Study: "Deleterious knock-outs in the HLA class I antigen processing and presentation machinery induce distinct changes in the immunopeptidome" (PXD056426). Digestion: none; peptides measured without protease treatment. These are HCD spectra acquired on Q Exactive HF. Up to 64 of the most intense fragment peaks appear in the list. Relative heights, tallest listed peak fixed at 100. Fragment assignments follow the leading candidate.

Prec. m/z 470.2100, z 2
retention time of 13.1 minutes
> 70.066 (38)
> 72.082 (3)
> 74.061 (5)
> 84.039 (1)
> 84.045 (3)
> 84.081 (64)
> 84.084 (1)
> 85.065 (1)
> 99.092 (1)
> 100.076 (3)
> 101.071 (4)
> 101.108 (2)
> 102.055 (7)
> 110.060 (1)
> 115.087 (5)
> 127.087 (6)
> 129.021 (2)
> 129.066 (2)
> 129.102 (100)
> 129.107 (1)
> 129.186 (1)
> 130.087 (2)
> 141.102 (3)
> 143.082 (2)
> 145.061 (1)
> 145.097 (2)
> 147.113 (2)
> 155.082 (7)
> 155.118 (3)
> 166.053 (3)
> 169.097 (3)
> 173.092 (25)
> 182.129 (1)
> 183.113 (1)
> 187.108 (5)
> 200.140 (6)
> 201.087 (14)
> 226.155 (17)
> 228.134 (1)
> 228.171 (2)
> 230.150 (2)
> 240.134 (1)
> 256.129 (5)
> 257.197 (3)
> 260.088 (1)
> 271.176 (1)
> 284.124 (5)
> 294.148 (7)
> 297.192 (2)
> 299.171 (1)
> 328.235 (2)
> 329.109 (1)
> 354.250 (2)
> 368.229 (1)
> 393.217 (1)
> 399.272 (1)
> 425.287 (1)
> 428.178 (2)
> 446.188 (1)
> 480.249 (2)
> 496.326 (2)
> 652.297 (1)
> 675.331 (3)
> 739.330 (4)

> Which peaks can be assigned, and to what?
y1 (166.053), y2 (294.148), y3 (393.217), y4 (480.249), y6 (652.297), y7 (739.330), b2 (201.087), y2-CH4SO (230.150), y7-CH4SO (675.331), a2 (173.092), imm V (72.082), imm E-H2O (84.045), imm K-NH3 (84.081), imm K (101.108), imm E (102.055)

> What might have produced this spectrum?
AESGDSVKM[+15.9949]
P(correct): 99%

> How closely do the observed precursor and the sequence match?
Expected m/z 470.2080; deviation +4.2 ppm.

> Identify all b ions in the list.
b2.